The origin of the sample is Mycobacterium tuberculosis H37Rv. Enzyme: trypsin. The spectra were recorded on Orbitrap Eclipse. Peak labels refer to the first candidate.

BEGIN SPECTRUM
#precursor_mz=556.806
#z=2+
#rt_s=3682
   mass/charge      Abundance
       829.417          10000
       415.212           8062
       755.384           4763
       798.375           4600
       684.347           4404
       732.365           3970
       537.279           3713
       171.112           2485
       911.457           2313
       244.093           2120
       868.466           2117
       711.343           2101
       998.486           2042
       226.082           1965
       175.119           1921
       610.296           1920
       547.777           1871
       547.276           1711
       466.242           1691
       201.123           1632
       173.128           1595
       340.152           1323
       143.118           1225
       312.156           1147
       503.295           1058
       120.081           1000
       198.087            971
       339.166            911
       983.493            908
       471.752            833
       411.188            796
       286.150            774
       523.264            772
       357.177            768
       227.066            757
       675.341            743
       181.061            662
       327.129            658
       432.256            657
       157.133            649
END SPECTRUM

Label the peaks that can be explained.
143.118: a2, 171.112: b2, 175.119: y1, 244.093: internal GDA, 327.129: internal PGGD, 357.177: internal GDAI, 415.212: y9²⁺, 432.256: y4, 471.752: y10²⁺, 503.295: y5, 675.341: y7, 732.365: y8, 829.417: y9

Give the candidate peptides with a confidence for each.
VALPGGDAIGSR, secure, 99%

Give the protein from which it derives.
UDP-N-acetylglucosamine 1-carboxyvinyltransferase (murA, P9WJM1), residues 111 to 122 (not unique: other genes encoding it, 1).

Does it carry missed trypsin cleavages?
Zero.